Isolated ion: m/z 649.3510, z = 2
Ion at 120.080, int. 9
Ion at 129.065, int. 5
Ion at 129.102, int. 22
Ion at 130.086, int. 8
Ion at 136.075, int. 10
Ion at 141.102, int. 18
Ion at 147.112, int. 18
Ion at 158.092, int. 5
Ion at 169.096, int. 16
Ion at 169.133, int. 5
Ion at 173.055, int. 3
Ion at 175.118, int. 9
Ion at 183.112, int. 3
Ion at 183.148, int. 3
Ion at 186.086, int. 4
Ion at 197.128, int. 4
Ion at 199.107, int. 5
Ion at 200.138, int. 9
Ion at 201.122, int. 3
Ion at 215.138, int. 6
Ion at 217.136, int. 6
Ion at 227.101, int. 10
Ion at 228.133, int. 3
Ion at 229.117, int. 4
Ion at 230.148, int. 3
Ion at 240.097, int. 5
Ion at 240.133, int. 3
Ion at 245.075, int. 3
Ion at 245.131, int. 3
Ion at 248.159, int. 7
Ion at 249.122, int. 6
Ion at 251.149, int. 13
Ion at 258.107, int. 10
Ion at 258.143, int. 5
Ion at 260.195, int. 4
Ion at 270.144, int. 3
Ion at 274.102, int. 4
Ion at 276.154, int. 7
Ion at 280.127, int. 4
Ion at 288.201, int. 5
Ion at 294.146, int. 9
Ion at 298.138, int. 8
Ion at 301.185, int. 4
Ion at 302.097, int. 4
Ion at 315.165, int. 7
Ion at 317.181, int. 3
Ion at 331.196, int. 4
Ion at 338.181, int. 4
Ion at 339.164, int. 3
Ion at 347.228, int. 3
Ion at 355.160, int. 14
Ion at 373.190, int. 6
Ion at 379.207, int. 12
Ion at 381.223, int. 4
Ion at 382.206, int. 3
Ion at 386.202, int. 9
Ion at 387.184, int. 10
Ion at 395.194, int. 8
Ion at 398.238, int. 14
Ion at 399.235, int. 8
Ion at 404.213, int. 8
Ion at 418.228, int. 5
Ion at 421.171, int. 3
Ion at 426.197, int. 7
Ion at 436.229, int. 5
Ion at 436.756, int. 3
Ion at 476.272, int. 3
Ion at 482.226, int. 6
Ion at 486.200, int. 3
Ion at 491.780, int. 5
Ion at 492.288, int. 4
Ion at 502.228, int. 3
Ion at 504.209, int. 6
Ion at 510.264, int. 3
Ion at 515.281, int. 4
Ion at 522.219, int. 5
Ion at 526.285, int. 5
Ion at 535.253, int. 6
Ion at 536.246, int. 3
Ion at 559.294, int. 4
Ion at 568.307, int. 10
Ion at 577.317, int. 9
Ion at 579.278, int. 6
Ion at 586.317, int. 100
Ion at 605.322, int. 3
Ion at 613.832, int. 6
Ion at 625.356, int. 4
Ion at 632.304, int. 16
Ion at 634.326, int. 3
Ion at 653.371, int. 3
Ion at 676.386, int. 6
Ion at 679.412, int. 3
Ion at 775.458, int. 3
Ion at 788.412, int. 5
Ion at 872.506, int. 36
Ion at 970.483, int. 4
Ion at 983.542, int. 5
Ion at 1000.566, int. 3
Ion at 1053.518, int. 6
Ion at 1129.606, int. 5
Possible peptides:
1) APEQPVVTEVTK [high, 99%]
Mass error: -3.9 ppm
Backbone bonds with an ion: 11 of 11
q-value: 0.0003
Taxon: Mus musculus
Neutral mass: 1296.687 Da
Order not fixed by the main ion series: none
Fragment assignments: 129.102 [y1-18] | 130.086 [y1-17] | 141.102 [a2] | 147.112 [y1] | 169.096 [b2] | 230.148 [y2-18] | 248.159 [y2] | 270.144 [a3] | 280.127 [b3-18] | 298.138 [b3] | 347.228 [y3] | 355.160 [int PEQ] | 426.197 [b4] | 436.756 [y8^2] | 476.272 [y4] | 491.780 [y9-18^2] | 526.285 [int PVVTE] | 577.317 [y5] | 605.322 [y11-17^2] | 613.832 [y11^2] | 625.356 [int PVVTEV] | 676.386 [y6] | 775.458 [y7] | 872.506 [y8] | 983.542 [y9-17] | 1000.566 [y9] | 1129.606 [y10]

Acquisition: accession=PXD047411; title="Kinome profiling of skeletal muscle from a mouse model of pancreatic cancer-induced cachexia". The sample was obtained from Mus musculus. Sample details: strain: C57BL/6J; material: quadriceps muscle; extract: multiplexed kinase inhibitor bead enrichment. Protein digestion was performed with trypsin. MS instrument: Q Exactive HF | fragmentation: HCD.